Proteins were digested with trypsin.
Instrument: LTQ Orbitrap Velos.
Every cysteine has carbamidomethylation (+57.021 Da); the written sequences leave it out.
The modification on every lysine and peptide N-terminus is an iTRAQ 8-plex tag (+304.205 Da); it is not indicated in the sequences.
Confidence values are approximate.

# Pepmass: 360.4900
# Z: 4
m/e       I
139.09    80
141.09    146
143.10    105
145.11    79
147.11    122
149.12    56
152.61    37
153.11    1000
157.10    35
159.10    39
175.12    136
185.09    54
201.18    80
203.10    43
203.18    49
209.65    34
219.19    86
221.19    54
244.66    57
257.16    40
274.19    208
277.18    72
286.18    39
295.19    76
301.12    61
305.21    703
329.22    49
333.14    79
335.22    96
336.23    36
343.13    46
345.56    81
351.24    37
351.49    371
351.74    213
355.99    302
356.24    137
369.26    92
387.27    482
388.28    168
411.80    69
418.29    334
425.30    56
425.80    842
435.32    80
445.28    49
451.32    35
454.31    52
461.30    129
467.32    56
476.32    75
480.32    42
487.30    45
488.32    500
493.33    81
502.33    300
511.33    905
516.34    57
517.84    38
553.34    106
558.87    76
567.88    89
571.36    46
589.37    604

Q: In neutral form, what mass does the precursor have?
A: Mass (neutral) 1437.931 Da, computed as (m/z − 1.00728) × 4.

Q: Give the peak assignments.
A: 175.12 -> y1 +R | 274.19 -> y2 +V | 387.27 -> y3 +L | 488.32 -> y4 +T | 244.66 -> y4(2+) | 589.37 -> y5 +T | 295.19 -> y5(2+) | 511.33 -> y6(2+) +K | 418.29 -> b1 +I | 425.80 -> b2(2+) +K | 476.32 -> b3(2+) +T | 257.16 -> y2-17 | 571.36 -> y5-18 | 286.18 -> y5-18(2+) | 502.33 -> y6-18(2+) | 467.32 -> b3-18(2+) | 517.84 -> b4-18(2+) | 355.99 -> prec-18(4+) | 356.24 -> prec-17(4+) | 480.32 -> prec(3+) | 185.09 -> int. TT-18 | 203.10 -> int. TT

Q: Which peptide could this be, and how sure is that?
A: IKTTLVR, probability 0.90